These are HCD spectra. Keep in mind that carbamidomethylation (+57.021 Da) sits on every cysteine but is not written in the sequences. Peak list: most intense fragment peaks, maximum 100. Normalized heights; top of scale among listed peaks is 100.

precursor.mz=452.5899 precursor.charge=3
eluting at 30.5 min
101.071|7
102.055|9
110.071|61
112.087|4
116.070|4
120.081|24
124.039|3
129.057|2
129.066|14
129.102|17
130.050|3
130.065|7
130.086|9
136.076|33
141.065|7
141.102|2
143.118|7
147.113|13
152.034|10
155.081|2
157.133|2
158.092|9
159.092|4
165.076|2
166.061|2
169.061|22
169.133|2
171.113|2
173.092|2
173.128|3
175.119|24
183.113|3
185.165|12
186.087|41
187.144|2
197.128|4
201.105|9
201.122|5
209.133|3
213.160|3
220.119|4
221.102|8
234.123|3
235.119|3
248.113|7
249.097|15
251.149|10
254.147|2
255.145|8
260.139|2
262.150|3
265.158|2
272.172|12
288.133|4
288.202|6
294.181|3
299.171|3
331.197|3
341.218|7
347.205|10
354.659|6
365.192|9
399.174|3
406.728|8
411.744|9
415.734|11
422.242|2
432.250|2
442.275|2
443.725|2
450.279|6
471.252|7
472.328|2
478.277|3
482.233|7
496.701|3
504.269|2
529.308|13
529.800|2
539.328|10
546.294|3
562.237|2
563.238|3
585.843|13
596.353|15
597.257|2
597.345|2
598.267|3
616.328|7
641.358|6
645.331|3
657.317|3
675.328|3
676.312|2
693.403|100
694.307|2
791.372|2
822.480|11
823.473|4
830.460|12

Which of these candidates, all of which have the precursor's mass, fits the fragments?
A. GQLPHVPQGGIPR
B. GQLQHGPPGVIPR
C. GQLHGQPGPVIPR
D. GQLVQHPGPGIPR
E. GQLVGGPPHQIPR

GQLVQHPGPGIPR, candidate D. The matched b and y ions number 8 for A, 6 for B, 6 for C, 12 for D and 6 for E.

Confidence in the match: secure
Peaks accounted for: 101.071 is Imm-Q | 110.071 is Imm-H | 112.087 is Imm-R-NH3 | 143.118 is int(GI-CO) | 155.081 is int(PG) | 158.092 is a2 | 169.061 is b2-NH3 | 171.113 is int(GI) | 175.119 is y1 | 185.165 is int(LV-CO) | 186.087 is b2 | 213.160 is int(LV) | 235.119 is int(HP) | 255.145 is y2-NH3 | 272.172 is y2 | 299.171 is b3 | 341.218 is int(QLV) | 347.205 is y7(2+) | 365.192 is int(VQH) | 415.734 is y8(2+) | 422.242 is int(PGPGI) | 442.275 is y4 | 471.252 is y9-NH3(2+) | 478.277 is int(LVQH) | 539.328 is y5 | 585.843 is y11(2+) | 596.353 is y6 | 641.358 is y12-NH3(2+) | 693.403 is y7 | 830.460 is y8